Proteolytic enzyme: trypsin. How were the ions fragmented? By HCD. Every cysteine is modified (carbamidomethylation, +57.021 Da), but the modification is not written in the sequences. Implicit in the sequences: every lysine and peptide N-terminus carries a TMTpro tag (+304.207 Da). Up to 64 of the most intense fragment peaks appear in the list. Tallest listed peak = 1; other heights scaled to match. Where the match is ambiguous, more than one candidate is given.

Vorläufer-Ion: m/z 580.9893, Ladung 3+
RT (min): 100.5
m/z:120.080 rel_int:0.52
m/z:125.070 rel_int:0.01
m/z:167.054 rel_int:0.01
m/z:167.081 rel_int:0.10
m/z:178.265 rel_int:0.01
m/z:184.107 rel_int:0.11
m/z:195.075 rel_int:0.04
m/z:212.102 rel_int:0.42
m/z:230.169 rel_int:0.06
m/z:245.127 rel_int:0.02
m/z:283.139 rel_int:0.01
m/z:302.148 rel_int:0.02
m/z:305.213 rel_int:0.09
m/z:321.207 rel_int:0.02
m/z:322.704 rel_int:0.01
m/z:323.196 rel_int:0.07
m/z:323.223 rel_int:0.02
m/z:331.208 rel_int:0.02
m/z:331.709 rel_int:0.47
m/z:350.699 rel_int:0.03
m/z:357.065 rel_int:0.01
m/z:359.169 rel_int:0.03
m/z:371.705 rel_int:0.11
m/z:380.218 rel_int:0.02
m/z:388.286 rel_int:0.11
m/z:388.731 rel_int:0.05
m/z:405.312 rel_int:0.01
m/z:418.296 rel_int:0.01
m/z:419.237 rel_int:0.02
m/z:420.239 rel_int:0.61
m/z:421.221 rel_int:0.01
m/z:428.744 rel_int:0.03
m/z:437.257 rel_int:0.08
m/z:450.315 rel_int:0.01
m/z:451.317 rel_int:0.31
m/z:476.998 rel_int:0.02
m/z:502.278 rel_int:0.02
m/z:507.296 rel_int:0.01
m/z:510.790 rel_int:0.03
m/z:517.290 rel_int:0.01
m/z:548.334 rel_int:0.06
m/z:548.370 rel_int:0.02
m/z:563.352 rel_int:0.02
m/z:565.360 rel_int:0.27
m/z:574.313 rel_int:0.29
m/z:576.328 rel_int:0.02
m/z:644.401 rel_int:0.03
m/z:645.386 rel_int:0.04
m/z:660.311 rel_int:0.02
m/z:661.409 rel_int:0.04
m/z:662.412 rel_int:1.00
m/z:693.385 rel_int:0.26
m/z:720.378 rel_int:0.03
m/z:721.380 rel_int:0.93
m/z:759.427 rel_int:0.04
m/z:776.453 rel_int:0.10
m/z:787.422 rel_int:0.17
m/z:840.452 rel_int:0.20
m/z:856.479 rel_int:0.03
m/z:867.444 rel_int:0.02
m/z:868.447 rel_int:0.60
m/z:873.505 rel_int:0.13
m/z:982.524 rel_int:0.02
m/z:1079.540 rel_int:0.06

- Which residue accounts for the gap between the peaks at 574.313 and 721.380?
  Gap 147.067: phenylalanine (F), residue mass 147.068.

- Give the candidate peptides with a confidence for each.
  DPGFFPNPNK - 0.99

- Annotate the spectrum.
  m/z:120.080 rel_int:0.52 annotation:imm(F)
m/z:125.070 rel_int:0.01 annotation:?
m/z:167.054 rel_int:0.01 annotation:?
m/z:167.081 rel_int:0.10 annotation:?
m/z:178.265 rel_int:0.01 annotation:?
m/z:184.107 rel_int:0.11 annotation:internal PN-CO
m/z:195.075 rel_int:0.04 annotation:?
m/z:212.102 rel_int:0.42 annotation:internal PN
m/z:230.169 rel_int:0.06 annotation:?
m/z:245.127 rel_int:0.02 annotation:internal FP
m/z:283.139 rel_int:0.01 annotation:?
m/z:302.148 rel_int:0.02 annotation:internal PGF
m/z:305.213 rel_int:0.09 annotation:intact tag
m/z:321.207 rel_int:0.02 annotation:?
m/z:322.704 rel_int:0.01 annotation:?
m/z:323.196 rel_int:0.07 annotation:y3-NH3++
m/z:323.223 rel_int:0.02 annotation:?
m/z:331.208 rel_int:0.02 annotation:?
m/z:331.709 rel_int:0.47 annotation:y3++
m/z:350.699 rel_int:0.03 annotation:?
m/z:357.065 rel_int:0.01 annotation:?
m/z:359.169 rel_int:0.03 annotation:internal FPN
m/z:371.705 rel_int:0.11 annotation:?
m/z:380.218 rel_int:0.02 annotation:y4-NH3++
m/z:388.286 rel_int:0.11 annotation:?
m/z:388.731 rel_int:0.05 annotation:y4++
m/z:405.312 rel_int:0.01 annotation:?
m/z:418.296 rel_int:0.01 annotation:?
m/z:419.237 rel_int:0.02 annotation:?
m/z:420.239 rel_int:0.61 annotation:b1
m/z:421.221 rel_int:0.01 annotation:?
m/z:428.744 rel_int:0.03 annotation:y5-NH3++
m/z:437.257 rel_int:0.08 annotation:y5++
m/z:450.315 rel_int:0.01 annotation:?
m/z:451.317 rel_int:0.31 annotation:y1
m/z:476.998 rel_int:0.02 annotation:?
m/z:502.278 rel_int:0.02 annotation:y6-NH3++
m/z:507.296 rel_int:0.01 annotation:?
m/z:510.790 rel_int:0.03 annotation:y6++
m/z:517.290 rel_int:0.01 annotation:b2
m/z:548.334 rel_int:0.06 annotation:y2-NH3
m/z:548.370 rel_int:0.02 annotation:?
m/z:563.352 rel_int:0.02 annotation:?
m/z:565.360 rel_int:0.27 annotation:y2
m/z:574.313 rel_int:0.29 annotation:b3
m/z:576.328 rel_int:0.02 annotation:?
m/z:644.401 rel_int:0.03 annotation:y3-H2O
m/z:645.386 rel_int:0.04 annotation:y3-NH3
m/z:660.311 rel_int:0.02 annotation:internal PGFFPN
m/z:661.409 rel_int:0.04 annotation:?
m/z:662.412 rel_int:1.00 annotation:y3
m/z:693.385 rel_int:0.26 annotation:a4
m/z:720.378 rel_int:0.03 annotation:?
m/z:721.380 rel_int:0.93 annotation:b4
m/z:759.427 rel_int:0.04 annotation:y4-NH3
m/z:776.453 rel_int:0.10 annotation:y4
m/z:787.422 rel_int:0.17 annotation:?
m/z:840.452 rel_int:0.20 annotation:a5
m/z:856.479 rel_int:0.03 annotation:y5-NH3
m/z:867.444 rel_int:0.02 annotation:?
m/z:868.447 rel_int:0.60 annotation:b5
m/z:873.505 rel_int:0.13 annotation:y5
m/z:982.524 rel_int:0.02 annotation:?
m/z:1079.540 rel_int:0.06 annotation:b7

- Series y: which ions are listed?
  y1, y2, y3, y4, y5 and y6.

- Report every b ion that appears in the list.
  b1, b2, b3, b4, b5 and b7.